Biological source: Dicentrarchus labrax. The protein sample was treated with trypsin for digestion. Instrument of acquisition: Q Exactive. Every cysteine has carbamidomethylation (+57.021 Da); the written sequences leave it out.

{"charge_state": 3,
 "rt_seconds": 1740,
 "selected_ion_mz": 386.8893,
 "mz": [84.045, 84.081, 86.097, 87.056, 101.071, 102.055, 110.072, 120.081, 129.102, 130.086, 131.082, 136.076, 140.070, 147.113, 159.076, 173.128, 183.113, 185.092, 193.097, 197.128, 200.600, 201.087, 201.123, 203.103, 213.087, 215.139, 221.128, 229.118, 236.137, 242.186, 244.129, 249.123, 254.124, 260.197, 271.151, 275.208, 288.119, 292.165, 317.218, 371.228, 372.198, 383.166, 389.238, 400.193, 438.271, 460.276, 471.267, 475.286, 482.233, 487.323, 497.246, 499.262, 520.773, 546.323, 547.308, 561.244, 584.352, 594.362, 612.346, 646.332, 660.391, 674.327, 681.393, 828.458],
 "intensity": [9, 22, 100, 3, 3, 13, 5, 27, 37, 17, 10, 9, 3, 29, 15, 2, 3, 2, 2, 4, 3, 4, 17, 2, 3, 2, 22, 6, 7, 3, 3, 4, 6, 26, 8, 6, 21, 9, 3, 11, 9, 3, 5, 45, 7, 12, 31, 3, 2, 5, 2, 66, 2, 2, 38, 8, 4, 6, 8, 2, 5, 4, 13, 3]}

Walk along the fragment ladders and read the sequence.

A precursor at m/z 386.8893 with charge 3+ means a neutral mass of 1157.646 Da.

y ladder as read from the C-terminus, with water plus a proton (19.018) as the base:
y1 147.113: +128.095 = K
y2 260.197: +113.084 = L/I
y3 389.238: +129.041 = E
y4 460.276: +71.038 = A
y5 547.308: +87.032 = S
y6 660.391: +113.083 = L/I
Difference between MH+ and the last y ion: 498.26 = residues not identified by this step

The b series is read from the N-terminus and starts from a proton (1.007):
b2 271.151: +270.144 = a gap, perhaps N + R
b3 400.193: +129.042 = E
b4 499.262: +99.069 = V
b5 612.346: +113.084 = L/I

Combined: (270.144 Da)EVLSAELK. These steps give only the mass of each gap. Mass does not tell L from I, so L stands for either.

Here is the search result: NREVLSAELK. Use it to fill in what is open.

270.144 Da is NR, whose residues add up to 270.144.
Calculated mass 1157.640 Da; observed 1157.646 Da.

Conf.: 99%
Labelled peaks: 86.10 (immonium L/I), 499.26 (b4), 400.19 (b3), 547.31 (y5), 129.10 (y1-H2O), 471.27 (a4), 147.11 (y1), 260.20 (y2), 84.08 (immonium K-NH3), 288.12 (int(SAE)), 201.12 (int(LS)), 130.09 (y1-NH3), 159.08 (int(SA)), 102.06 (immonium E), 460.28 (y4), 371.23 (y3-H2O), 131.08 (int(SA-CO)), 372.20 (a3), 84.05 (immonium E-H2O), 271.15 (b2), 612.35 (b5), 254.12 (b2-NH3), 389.24 (y3), 660.39 (y6), 201.09 (int(AE)), 584.35 (a5), 242.19 (y2-H2O), 383.17 (b3-NH3), 87.06 (a1), 200.60 (b3++), 183.11 (int(LS-H2O)), 482.23 (b4-NH3), 173.13 (int(LS-CO))
Likely also present: VETFSGVYKK, charge 3, m/z 386.54; its peaks: 229.12 (b2), 275.21 (y2), 438.27 (y3), 594.36 (y5), 681.39 (y6), 828.46 (y7)